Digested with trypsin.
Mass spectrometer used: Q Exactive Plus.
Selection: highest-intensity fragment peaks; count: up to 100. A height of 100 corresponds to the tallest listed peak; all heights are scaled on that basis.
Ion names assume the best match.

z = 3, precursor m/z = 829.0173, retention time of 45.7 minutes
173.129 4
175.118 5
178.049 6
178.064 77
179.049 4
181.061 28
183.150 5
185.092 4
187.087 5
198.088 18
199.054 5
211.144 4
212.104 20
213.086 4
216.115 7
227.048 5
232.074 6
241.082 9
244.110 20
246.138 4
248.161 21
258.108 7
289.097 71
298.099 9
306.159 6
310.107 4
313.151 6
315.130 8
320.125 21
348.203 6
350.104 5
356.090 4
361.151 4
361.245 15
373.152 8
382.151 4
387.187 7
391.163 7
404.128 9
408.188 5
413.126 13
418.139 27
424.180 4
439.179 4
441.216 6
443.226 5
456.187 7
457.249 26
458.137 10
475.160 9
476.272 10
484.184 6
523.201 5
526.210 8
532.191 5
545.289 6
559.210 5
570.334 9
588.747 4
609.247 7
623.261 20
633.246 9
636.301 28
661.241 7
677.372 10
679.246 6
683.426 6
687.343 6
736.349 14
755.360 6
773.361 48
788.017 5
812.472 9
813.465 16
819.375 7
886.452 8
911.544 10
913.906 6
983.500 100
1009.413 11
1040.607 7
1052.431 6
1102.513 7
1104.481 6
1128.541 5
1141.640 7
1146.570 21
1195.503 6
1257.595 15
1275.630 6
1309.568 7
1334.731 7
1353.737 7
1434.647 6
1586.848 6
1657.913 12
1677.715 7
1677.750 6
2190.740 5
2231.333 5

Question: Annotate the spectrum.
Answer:
y2: 248.161
y3: 361.245
y4: 476.272
y5: 636.301
y6: 773.361
y6++: 387.187
y7: 886.452
y8: 983.500
y9: 1146.570
y11: 1434.647
y14: 1677.750
b2: 289.097
b3: 418.139
b4: 475.160
b5: 661.241
y10-NH3: 1257.595
b4-NH3: 458.137
a5: 633.246
int. QEG: 315.130
int. FGD: 320.125
int. PIH: 348.203
int. EGW: 373.152
int. FGDA: 391.163
int. HC(+57.02)D: 413.126
int. AC(+57.02)QY: 523.201
int. IHC(+57.02)D: 526.210
int. PIHC(+57.02)D: 623.261
int. PIHC(+57.02)DL: 736.349

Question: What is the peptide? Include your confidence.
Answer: C(+57.02)QEGWFGDAC(+57.02)QYPIHC(+57.02)DLTK
How sure: 0.99

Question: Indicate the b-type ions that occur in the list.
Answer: b2, b3, b4 and b5.

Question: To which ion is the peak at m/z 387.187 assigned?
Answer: The peak at m/z 387.187 is y6++: the last 6 residues (HCDLTK), charge 2+.

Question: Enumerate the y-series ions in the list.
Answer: y2, y3, y4, y5, y6, y7, y8, y9, y11 and y14.

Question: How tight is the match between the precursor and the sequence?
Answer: Referenced to the computed m/z of 829.0172, the error is +0.2 ppm.